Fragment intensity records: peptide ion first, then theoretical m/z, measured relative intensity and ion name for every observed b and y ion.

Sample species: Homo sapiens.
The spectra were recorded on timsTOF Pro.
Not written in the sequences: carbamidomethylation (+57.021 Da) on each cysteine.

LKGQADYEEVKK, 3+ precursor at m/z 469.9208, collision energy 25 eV
275.208	71	y2
374.276	100	y3
398.216	59	y6++
455.729	41	y7++
503.319	49	y4
583.788	47	y10++
613.330	73	b6
632.361	32	y5
647.836	90	y11++
776.394	33	b7
795.425	37	y6
905.436	14	b8
910.452	27	y7
981.489	57	y8
1109.547	5	y9

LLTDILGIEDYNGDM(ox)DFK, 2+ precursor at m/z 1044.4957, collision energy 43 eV
443.250	41	b4
556.334	71	b5
669.418	53	b6
728.292	18	y6
839.524	79	b8
842.335	100	y7
1005.398	68	y8
1249.468	64	y10
1419.573	72	y12

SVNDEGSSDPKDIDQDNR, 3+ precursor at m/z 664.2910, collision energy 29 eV
289.162	76	y2
301.151	84	b3
404.189	84	y3
416.178	67	b4
550.770	100	y9++
647.274	83	y5
651.800	86	y11++
723.826	66	y13++
760.358	58	y6
788.348	88	y14++
845.861	65	y15++
875.385	52	y7
902.883	48	y16++
1003.480	95	y8
1100.533	92	y9

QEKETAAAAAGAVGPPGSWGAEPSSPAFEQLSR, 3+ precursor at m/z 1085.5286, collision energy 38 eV
486.243	93	b10++
609.809	7	y11++
829.405	100	b8
900.442	53	b9
947.495	89	y8
1000.479	40	y19++
1018.987	74	b22++
1028.990	58	y20++
1034.526	33	y9
1213.590	95	y25++
1238.591	29	b27++

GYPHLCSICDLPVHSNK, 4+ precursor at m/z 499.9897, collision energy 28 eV
261.156	31	y2
341.188	100	y6++
348.188	31	y3
397.730	44	y7++
485.247	48	y4
568.288	37	b5
584.315	22	y5
681.368	61	y6
794.452	30	y7
815.350	34	b7
909.479	36	y8
1069.510	24	y9

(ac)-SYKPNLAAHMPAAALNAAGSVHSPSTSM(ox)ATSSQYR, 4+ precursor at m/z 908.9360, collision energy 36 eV
408.716	50	b7++
421.208	37	b3
512.764	100	b9++
553.273	26	y4
578.284	64	b10++
632.304	20	b5
662.329	37	b12++
709.814	54	y13++
733.366	31	b14++
741.353	31	y6
778.344	23	y14++
812.390	9	y7
816.425	19	b7
871.394	22	y16++
882.448	47	b17++
887.462	24	b8
917.967	36	b18++
935.423	45	y18++
989.994	55	b20++
1024.521	33	b9
1084.505	36	y21++
1120.024	26	y22++
1151.573	36	b23++
1155.562	29	b10
1234.537	32	y11
1239.588	20	y25++
1331.590	27	y12
1418.622	20	y13
1465.726	5	b14
1555.681	11	y14

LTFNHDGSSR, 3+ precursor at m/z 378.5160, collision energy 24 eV
329.649	27	y6++
386.670	100	y7++
406.204	67	y4
480.215	90	b9++
521.231	85	y5
658.290	61	y6
772.333	92	y7

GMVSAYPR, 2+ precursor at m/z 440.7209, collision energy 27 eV
272.172	16	y2
375.170	13	b4
435.235	21	y3
506.272	8	y4
593.304	100	y5
692.373	37	y6

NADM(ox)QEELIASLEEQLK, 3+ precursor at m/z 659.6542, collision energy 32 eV
301.114	54	b3
388.255	48	y3
448.150	46	b4
459.251	77	y8++
517.298	100	y4
576.208	61	b5
646.341	23	y5
705.251	66	b6
759.425	50	y6
834.293	10	b7
846.457	68	y7
917.494	58	y8
947.378	57	b8
1030.578	55	y9
1060.462	37	b9

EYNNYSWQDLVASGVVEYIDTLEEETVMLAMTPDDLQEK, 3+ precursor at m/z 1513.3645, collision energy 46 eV
404.214	39	y3
517.298	35	y4
632.325	43	y5
684.262	34	b5
747.352	34	y6
771.294	34	b6
844.405	100	y7
945.452	78	y8
957.374	30	b7
1076.493	42	y9
1085.432	14	b8
1147.530	52	y10
1200.459	30	b9
1260.614	17	y11
1313.543	9	b10
1391.655	16	y12
1412.612	42	b11
1483.649	27	b12
1484.706	20	y26++
1570.681	6	b13

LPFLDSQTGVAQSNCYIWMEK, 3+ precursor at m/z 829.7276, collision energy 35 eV
407.196	61	y3
586.324	7	b5
593.275	49	y4
706.359	52	y5
715.316	54	y11++
764.850	63	y12++
801.414	46	b7
869.423	56	y6
902.462	47	b8
959.483	43	b9
1029.453	30	y7
1058.552	100	b10
1143.496	43	y8
1230.528	43	y9
1358.587	49	y10

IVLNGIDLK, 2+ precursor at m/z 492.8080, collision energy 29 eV
260.197	63	y2
375.224	42	y3
488.308	39	y4
497.308	89	b5
545.329	71	y5
659.372	75	y6
772.456	100	y7
871.525	83	y8